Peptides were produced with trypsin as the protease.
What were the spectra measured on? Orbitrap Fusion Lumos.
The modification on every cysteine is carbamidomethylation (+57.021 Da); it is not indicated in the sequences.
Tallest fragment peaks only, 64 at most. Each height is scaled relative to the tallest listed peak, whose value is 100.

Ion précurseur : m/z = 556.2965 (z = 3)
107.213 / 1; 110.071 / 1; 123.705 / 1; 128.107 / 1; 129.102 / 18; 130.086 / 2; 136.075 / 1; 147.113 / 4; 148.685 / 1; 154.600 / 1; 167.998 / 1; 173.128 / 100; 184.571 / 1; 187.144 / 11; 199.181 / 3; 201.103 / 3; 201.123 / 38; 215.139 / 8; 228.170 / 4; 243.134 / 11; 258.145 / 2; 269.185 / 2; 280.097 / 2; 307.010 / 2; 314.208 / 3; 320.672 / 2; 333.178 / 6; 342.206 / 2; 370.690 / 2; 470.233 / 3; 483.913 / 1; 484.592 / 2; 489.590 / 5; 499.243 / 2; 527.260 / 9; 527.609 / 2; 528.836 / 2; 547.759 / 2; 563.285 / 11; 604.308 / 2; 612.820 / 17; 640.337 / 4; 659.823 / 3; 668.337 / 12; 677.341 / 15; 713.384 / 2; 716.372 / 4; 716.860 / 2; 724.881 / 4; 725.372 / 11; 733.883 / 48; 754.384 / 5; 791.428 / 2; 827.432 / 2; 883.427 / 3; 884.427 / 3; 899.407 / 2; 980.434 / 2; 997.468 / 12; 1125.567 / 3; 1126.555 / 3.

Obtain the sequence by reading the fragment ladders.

Converting the precursor at m/z 556.2965 (3+) to neutral mass gives 1665.868 Da.

y ladder (C-terminus first), start = water + proton (19.018):
y1 147.113: +128.095 = K
y ion 333.178: +186.065 = a gap that fits W, or A + D, or E + G (order open)
y ion 470.233: +137.055 = H
y ion 527.260: +57.027 = G
y ion 640.337: +113.077 = L/I
y ion 754.384: +114.047 = N
y ion 883.427: +129.043 = E
y ion 997.468: +114.041 = N
y ion 1125.567: +128.099 = K
Delta (MH+ - last y): 541.31 = a gap (residues unknown)

We read the b series from the N-terminus, starting from a proton (1.007):
b2 201.123: +200.116 = a gap that fits L/I + S, or T + V (order open)
b3 314.208: +113.085 = L/I

b 314.208 plus y 1125.567 differs from the neutral mass plus two protons by 228.11 = a gap that fits D + L/I, or E + V, or M + P (order open)

Result: [200.116 Da]L[228.11 Da]KNENLGH[186.065 Da]K, incomplete where a mass is shown. L = Leu or Ile.

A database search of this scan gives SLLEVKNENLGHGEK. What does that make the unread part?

200.116 = SL (calculated 200.116)
228.11 = EV (calculated 228.111)
186.065 = GE (calculated 186.064)
Peptide mass: 1665.869 Da (calculated).

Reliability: 99%
Interpreted peaks: 110.071 [imm(H)], 129.102 [y1-H2O], 130.086 [y1-NH3], 147.113 [y1], 173.128 [a2], 201.123 [b2], 215.139 [int LE-CO], 228.170 [int VK], 243.134 [int LE], 258.145 [y2-H2O], 314.208 [b3], 320.672 [y6^2], 333.178 [y3], 470.233 [y4], 489.590 [y13^3], 499.243 [y9^2], 527.260 [y5], 563.285 [y10^2], 604.308 [y11-NH3^2], 612.820 [y11^2], 640.337 [y6], 668.337 [y12-H2O^2], 677.341 [y12^2], 724.881 [y13-H2O^2], 725.372 [y13-NH3^2], 733.883 [y13^2], 754.384 [y7], 883.427 [y8], 884.427 [y8 iso1], 980.434 [y9-NH3], 997.468 [y9], 1125.567 [y10]